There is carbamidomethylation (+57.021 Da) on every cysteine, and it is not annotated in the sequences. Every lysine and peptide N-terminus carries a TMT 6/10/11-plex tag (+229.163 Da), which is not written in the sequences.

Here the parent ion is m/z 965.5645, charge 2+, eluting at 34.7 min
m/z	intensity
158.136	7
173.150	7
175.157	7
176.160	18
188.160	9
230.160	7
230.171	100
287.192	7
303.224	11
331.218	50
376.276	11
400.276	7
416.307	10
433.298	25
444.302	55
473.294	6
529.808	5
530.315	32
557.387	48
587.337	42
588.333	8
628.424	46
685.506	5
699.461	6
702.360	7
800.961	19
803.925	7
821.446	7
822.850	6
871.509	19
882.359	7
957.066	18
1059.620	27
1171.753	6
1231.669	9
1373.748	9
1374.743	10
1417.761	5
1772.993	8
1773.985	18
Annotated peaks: y1 (376.276), y2 (433.298), y3 (530.315), y4 (587.337), y5 (702.360), y6 (1059.620), y8 (1231.669), y10 (1373.748), b1 (331.218), b2 (444.302), b3 (557.387), b4 (628.424), b5 (699.461), b7 (871.509), a1 (303.224), a2 (416.307), int. DK (473.294), tag ion (230.171), y10 13C (1374.743)
Sequence: TLLAAGDKDGD[Dehydrated]GK (highly likely, 90%)
PTMs: dehydration on D11; Chemical formula: C76[13C]12H147N18[15N]3O26; Calculated monoisotopic mass: 1929.1140 Da; Backbone bonds with an ion: 11 of 12; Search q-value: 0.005; Measured neutral mass: 1929.114 Da; Residues whose order the peaks leave open: G6-D7

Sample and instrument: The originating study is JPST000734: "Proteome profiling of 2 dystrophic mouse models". Organism(s): Mus musculus. Conditions of this sample: strain: C57BL/6 background; material: tibialis anterior muscle; health: mixed: healthy and Duchenne muscular dystrophy models; time: 16 weeks of age; multiplexed genotypes: wild type, mdx, mdx52 (3 mice each); fraction: IEF fraction 65. Cleaved with trypsin. These are HCD spectra acquired on Q Exactive.